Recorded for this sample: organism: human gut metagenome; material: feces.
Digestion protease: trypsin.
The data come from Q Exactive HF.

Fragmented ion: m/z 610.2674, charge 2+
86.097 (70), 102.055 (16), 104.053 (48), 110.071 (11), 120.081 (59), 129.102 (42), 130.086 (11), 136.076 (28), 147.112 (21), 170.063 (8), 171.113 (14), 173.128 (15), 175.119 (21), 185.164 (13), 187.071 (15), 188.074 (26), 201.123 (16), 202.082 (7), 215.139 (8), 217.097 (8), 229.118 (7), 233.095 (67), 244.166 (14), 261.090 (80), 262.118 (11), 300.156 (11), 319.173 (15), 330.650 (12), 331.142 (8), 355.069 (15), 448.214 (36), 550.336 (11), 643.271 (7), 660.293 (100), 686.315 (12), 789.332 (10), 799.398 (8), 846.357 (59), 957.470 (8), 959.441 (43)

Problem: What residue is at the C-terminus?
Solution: Arginine, written R.

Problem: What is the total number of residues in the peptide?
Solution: Residue count: 11.

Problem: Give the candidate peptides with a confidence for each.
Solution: MELGEPDESGR
Reliability: 99%

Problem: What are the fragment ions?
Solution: y1 (175.119) | y3 (319.173) | y4 (448.214) | y6 (660.293) | y6^2 (330.650) | y7 (789.332) | y8 (846.357) | y9 (959.441) | b2 (261.090) | y6-17 (643.271) | a2 (233.095) | int LG (171.113) | int GE (187.071) | int ELG (300.156) | L/I immonium (86.097) | E immonium (102.055) | M immonium (104.053)